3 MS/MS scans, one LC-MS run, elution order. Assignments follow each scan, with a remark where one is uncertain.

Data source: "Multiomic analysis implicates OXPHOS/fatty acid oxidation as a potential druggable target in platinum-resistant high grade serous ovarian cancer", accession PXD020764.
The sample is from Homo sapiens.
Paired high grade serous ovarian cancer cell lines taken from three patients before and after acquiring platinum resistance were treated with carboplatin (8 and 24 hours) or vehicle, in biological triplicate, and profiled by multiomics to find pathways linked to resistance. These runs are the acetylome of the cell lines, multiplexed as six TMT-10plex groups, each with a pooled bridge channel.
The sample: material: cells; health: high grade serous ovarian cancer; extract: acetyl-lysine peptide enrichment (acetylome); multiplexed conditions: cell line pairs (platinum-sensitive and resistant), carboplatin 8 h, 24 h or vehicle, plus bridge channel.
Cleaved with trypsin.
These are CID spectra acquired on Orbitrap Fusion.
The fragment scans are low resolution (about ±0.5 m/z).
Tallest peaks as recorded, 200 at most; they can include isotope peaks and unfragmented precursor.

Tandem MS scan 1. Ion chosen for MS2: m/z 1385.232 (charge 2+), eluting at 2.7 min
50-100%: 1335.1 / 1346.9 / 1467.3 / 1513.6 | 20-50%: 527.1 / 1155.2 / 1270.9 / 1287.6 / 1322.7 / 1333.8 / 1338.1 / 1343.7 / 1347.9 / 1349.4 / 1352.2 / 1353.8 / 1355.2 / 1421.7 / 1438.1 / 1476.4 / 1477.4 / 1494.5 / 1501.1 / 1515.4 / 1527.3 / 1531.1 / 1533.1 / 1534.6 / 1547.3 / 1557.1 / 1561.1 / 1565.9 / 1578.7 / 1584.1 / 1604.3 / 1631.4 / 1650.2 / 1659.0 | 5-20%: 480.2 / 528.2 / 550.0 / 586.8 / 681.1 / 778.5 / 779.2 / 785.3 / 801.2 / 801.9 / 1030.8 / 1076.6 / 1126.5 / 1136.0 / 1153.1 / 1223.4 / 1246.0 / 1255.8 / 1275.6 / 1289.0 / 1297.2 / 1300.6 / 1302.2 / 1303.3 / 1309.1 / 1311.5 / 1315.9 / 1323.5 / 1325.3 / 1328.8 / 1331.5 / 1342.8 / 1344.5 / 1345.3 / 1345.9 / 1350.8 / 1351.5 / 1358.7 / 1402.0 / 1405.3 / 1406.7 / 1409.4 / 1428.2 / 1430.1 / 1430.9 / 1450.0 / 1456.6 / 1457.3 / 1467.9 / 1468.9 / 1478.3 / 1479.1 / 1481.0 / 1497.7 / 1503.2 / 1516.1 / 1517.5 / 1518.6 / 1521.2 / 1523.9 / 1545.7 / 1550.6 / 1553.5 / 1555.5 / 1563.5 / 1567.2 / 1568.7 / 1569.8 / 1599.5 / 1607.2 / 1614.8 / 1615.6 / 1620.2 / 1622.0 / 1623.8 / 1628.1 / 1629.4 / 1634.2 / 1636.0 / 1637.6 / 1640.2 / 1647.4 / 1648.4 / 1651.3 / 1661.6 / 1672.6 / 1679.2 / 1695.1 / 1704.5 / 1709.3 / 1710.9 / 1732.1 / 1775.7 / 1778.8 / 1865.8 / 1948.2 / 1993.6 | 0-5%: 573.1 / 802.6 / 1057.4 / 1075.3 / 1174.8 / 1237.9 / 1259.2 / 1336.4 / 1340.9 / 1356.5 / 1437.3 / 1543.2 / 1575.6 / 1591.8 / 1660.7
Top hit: unidentified

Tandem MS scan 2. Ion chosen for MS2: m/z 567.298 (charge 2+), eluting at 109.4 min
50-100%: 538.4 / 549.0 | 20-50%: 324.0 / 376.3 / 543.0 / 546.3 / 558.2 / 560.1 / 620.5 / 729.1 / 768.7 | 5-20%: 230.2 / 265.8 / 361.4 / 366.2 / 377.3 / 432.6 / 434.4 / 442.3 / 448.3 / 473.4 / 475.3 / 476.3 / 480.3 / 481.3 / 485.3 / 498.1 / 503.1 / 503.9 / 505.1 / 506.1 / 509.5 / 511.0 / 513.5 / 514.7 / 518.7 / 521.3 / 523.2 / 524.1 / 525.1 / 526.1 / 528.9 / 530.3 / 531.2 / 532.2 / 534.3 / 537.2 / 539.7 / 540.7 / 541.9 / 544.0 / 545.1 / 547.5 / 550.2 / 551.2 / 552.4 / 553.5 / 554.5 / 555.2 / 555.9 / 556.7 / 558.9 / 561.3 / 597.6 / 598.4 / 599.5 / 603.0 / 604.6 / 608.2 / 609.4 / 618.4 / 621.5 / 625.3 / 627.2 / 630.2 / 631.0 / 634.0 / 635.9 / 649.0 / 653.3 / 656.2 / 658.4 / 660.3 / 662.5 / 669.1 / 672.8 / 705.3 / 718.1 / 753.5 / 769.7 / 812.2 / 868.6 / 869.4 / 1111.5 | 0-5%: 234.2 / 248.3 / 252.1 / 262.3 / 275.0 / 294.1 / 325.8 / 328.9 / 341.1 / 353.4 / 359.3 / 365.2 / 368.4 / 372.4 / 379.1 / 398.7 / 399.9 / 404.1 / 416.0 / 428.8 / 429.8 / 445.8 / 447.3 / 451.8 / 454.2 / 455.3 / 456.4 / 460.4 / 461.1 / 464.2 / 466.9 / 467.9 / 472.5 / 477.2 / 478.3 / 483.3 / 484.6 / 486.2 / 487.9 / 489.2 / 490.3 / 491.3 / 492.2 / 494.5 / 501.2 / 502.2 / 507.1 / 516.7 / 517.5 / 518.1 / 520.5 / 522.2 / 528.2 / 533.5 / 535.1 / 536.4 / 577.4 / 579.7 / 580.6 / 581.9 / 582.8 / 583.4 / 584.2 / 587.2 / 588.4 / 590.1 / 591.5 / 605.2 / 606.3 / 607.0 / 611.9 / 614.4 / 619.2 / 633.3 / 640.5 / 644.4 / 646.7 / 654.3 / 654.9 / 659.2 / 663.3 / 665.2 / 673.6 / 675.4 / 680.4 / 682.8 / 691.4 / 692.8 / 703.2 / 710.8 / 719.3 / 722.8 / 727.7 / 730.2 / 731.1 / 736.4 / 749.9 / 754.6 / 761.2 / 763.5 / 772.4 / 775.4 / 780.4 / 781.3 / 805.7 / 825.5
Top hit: none found

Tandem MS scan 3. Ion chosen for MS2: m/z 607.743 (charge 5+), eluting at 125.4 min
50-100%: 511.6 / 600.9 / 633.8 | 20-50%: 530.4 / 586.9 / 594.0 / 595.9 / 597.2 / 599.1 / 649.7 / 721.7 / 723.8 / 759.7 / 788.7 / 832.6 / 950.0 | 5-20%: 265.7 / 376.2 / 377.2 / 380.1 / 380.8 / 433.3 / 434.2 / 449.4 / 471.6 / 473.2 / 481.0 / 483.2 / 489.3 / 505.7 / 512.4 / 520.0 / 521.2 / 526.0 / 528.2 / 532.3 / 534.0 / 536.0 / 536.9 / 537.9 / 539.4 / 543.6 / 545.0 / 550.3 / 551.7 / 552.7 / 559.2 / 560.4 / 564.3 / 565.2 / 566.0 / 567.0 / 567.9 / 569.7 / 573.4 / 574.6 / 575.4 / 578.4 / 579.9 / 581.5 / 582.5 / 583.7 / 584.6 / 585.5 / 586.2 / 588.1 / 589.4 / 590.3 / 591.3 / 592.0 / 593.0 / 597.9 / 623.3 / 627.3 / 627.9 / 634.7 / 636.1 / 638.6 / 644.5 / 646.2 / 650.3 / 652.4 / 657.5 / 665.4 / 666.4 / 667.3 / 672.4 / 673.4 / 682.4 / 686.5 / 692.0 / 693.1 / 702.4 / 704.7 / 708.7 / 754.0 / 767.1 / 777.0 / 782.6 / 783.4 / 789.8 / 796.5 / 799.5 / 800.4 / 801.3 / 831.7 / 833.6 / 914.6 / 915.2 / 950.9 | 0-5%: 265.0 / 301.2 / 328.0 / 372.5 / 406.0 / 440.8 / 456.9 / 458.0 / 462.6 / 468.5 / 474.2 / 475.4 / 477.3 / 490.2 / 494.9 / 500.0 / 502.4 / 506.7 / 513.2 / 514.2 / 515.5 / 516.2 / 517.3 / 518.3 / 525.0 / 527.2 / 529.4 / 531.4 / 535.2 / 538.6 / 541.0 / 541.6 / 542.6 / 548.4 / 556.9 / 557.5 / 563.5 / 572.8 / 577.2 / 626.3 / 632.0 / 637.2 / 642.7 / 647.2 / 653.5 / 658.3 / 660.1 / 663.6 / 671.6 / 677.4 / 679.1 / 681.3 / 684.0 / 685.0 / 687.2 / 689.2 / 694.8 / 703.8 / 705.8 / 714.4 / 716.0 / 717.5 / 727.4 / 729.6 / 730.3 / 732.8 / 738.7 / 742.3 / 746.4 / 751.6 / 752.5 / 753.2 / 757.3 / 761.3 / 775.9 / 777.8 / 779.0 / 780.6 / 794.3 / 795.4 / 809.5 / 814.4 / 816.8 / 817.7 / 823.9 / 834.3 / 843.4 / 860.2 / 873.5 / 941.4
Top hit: no reliable match